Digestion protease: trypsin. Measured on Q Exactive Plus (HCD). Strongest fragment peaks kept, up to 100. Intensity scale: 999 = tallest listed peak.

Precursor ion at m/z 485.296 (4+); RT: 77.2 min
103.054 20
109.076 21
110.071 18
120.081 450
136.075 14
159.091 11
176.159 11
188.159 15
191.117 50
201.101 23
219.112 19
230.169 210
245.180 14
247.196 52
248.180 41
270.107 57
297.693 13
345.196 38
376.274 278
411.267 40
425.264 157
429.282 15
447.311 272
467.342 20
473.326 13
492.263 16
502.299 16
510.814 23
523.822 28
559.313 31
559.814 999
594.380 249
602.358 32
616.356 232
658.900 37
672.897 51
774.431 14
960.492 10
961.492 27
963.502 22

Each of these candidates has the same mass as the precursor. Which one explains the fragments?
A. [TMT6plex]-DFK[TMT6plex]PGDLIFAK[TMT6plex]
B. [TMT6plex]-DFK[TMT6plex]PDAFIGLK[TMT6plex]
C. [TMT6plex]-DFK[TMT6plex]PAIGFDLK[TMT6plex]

A. Count the b and y ions that match: 11 for A, 5 for B and 5 for C.

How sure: 99%
Ion assignments:
120.081,F immonium
191.117,int FA-CO
219.112,int FA
230.169,whole tag
270.107,int PGD
297.693,y3(2+)
345.196,b1
376.274,y1
425.264,b3(2+)
447.311,y2
492.263,b2
502.299,b5(2+)
559.814,b6(2+)
594.380,y3
616.356,b7(2+)
672.897,b8(2+)